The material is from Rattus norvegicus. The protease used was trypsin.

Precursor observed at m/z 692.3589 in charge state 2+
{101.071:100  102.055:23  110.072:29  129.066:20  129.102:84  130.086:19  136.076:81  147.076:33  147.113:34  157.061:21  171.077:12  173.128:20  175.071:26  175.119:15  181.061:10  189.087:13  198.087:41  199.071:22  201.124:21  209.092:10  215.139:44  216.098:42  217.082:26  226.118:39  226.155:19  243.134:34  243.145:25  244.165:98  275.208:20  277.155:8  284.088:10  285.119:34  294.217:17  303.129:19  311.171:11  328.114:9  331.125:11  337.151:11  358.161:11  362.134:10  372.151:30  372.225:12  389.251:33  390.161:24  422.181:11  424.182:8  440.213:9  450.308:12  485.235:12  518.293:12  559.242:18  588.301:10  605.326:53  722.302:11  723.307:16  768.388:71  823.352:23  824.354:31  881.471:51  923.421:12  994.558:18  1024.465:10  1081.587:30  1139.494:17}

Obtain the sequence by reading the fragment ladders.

Precursor m/z 692.3589, charge 2+, neutral mass 1382.703 Da.

Start at 19.018 (water plus a proton) and follow the y series from the C-terminus:
y1 147.113: +128.095 = K
y2 275.208: +128.095 = K
y3 389.251: +114.043 = N
y4 518.293: +129.042 = E
y5 605.326: +87.033 = S
y6 768.388: +163.062 = Y
y7 881.471: +113.083 = L/I
y8 994.558: +113.087 = L/I
y9 1081.587: +87.029 = S
Interval from the last y ion to the full peptide (MH+): 302.12 = a stretch that the mass alone does not identify

Reading from the N-terminal end, the b series starts at a proton (1.007):
b2 175.071: +174.064 = maybe S + S
b3 303.129: +128.058 = Q
b4 390.161: +87.032 = S

Combined: [174.064]QSLLYSENKK. These steps give only the mass of each gap. Mass does not tell L from I, so L stands for either.

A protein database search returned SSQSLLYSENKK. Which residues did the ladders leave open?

The gap of 174.064 is SS, calculated 174.064.
Calculated mass 1382.704 Da; observed 1382.703 Da.

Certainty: 99%
Explained peaks:
- 101.071: imm Q
- 129.102: y1-H2O
- 136.076: imm Y
- 768.388: y6
- 605.326: y5
- 881.471: y7
- 285.119: b3-H2O
- 147.113: y1
- 389.251: y3
- 147.076: a2
- 372.151: b4-H2O
- 1081.587: y9
- 175.071: b2
- 390.161: b4
- 102.055: imm E
- 157.061: b2-H2O
- 275.208: y2
- 303.129: b3
- 130.086: y1-NH3
- 994.558: y8
- 372.225: y3-NH3
- 518.293: y4
- 485.235: b5-H2O
- 331.125: int SEN
- 588.301: y5-NH3